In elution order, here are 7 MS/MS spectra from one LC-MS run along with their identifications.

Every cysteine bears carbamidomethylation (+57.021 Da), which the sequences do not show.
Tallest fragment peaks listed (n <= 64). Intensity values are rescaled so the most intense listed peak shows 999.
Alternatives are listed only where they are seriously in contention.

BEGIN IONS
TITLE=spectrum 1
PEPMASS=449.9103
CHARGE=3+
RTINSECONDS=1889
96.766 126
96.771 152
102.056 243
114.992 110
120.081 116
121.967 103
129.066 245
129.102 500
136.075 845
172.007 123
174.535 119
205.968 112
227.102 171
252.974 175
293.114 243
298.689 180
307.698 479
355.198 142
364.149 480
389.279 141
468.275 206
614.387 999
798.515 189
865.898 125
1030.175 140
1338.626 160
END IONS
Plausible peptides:
1. AGEYEALPEKLK | fairly confident, 90%
Modified residues: none; Explained intensity: 71%; Bond coverage: 3 of 11; Order not fixed by the main ion series: A1-G2, E3-E5, A6-L7, P8-K12
What each peak is: Imm-E at 102.06, b2 at 129.07, y1-H2O at 129.10, Imm-Y at 136.08, int(PE) at 227.10, int(EY) at 293.11, y5-H2O 2+ at 298.69, y5 2+ at 307.70, int(PEK) at 355.20, int(YEA) at 364.15, y5 at 614.39, y7 at 798.52

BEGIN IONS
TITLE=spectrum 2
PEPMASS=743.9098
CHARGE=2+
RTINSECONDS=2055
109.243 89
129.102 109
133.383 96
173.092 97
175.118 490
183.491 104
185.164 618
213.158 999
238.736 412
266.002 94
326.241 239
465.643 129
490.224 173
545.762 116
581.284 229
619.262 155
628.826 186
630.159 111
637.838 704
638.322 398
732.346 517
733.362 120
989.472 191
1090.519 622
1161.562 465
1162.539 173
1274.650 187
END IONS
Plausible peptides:
1. LVLATEKLEAEDR | confident, 99%
Modified residues: none; Explained intensity: 77%; Bond coverage: 8 of 12; Order not fixed by the main ion series: L1-V2, E6-K7, A10-D12
What each peak is: int(AT) at 173.09, y1 at 175.12, a2 at 185.16, b2 at 213.16, b3 at 326.24, y4 at 490.22, y9 2+ at 545.76, y10 2+ at 581.28, y5 at 619.26, y11-H2O 2+ at 628.83, y11 2+ at 637.84, y6 at 732.35, y8 at 989.47, y9 at 1090.52, y10 at 1161.56, y11 at 1274.65

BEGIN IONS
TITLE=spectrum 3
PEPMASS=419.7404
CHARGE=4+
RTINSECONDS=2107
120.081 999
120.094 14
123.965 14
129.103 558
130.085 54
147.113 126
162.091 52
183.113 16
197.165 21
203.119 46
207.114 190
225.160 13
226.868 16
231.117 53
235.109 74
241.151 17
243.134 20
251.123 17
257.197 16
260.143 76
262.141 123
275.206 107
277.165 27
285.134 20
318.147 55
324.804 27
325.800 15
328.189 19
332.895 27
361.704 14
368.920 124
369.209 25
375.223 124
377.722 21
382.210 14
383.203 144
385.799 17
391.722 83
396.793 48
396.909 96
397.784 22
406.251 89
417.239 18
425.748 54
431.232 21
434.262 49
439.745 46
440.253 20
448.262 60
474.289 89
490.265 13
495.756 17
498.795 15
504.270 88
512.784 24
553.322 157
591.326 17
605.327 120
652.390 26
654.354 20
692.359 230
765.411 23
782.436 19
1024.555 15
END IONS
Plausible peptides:
1. KIFHQQLEVFMKK | confident, 99%
Modified residues: none; Explained intensity: 64%; Bond coverage: 7 of 12; Order not fixed by the main ion series: K1-Q6
What each peak is: Imm-F at 120.08, y1-H2O at 129.10, y1-NH3 at 130.09, y1 at 147.11, b2-NH3 at 225.16, int(LE) at 243.13, y2-H2O at 257.20, int(MK) at 260.14, y2 at 275.21, y4 2+ at 277.17, int(FH) at 285.13, y6-H2O 2+ at 382.21, b6-NH3 2+ at 383.20, b6 2+ at 391.72, y3 at 406.25, b7-NH3 2+ at 439.75, b7 2+ at 448.26, b8-NH3 2+ at 504.27, b8 2+ at 512.78, y4 at 553.32, y5 at 652.39, b11-H2O 2+ at 692.36, b12 2+ at 765.41, b6 at 782.44, b8 at 1024.56

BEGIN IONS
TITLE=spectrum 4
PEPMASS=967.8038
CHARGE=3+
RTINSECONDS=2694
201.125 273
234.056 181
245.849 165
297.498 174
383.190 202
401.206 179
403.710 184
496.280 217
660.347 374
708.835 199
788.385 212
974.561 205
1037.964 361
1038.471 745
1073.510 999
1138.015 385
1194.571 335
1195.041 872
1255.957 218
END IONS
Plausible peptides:
1. SIEALLEAGQAQDSQASRAEADQQQTR | fairly confident, 90%
Modified residues: none; Explained intensity: 49%; Bond coverage: 7 of 26; Order not fixed by the main ion series: S1-I2, E3-A4, A8-D13, S14-D22, Q23-R27
What each peak is: b2 at 201.13, b4-H2O at 383.19, b4 at 401.21, b5-H2O at 496.28, y5 at 660.35, y14 2+ at 788.39, y20 2+ at 1073.51, y21 2+ at 1138.02, y22 2+ at 1194.57

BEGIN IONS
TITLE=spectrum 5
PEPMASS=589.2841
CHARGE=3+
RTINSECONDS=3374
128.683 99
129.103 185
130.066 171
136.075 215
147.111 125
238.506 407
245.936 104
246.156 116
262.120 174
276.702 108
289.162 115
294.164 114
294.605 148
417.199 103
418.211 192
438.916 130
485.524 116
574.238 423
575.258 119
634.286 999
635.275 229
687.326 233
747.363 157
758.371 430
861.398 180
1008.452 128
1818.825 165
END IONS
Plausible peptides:
1. HGTFMLAFNLTDENR | confident, 99%
Modified residues: none; Explained intensity: 51%; Bond coverage: 8 of 14; Order not fixed by the main ion series: H1-M5, T11-D12, N14-R15
What each peak is: int(FN) at 262.12, y2 at 289.16, y3 at 418.21, b5 at 574.24, y5 at 634.29, b6 at 687.33, y6 at 747.36, b7 at 758.37, y7 at 861.40

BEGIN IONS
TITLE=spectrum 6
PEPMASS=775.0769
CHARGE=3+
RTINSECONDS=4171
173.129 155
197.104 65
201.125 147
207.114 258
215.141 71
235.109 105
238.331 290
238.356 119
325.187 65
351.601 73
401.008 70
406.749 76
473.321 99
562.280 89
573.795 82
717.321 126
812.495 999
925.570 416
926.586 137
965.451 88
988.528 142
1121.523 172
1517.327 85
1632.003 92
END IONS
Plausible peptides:
1. FSISTDYNLEEVLPELGIRK | fairly confident, 90%
Modified residues: none; Explained intensity: 60%; Bond coverage: 5 of 19; Order not fixed by the main ion series: F1-S2, S4-V12, P14-L16, G17-K20
What each peak is: int(SI-CO) at 173.13, int(SI) at 201.13, a2 at 207.11, b2 at 235.11, y7 2+ at 406.75, y4 at 473.32, y7 at 812.50, y8 at 925.57, y17 2+ at 988.53

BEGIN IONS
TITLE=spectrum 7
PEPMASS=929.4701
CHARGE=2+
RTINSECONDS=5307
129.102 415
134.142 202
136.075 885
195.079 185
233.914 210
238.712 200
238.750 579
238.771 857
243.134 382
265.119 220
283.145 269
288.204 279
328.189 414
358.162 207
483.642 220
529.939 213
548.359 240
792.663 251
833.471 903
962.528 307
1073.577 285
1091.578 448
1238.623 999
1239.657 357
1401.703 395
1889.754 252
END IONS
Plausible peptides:
1. VDLEYFEEGVEFLLR | confident, 99%
Modified residues: none; Explained intensity: 56%; Bond coverage: 8 of 14; Order not fixed by the main ion series: V1-L3, G9-E11, F12-L13, L14-R15
What each peak is: Imm-Y at 136.08, int(LE) at 243.13, y2 at 288.20, b3 at 328.19, int(DLE) at 358.16, y4 at 548.36, y7 at 833.47, y8 at 962.53, y9-H2O at 1073.58, y9 at 1091.58, y10 at 1238.62, y11 at 1401.70

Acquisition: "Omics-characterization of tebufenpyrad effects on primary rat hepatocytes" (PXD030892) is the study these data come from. Sample: Rattus norvegicus. Sample details: treatment: vehicle (DMSO); dose: 0 µM (1% DMSO); time: 24 h. enzyme=trypsin. Analysis was carried out on Q Exactive.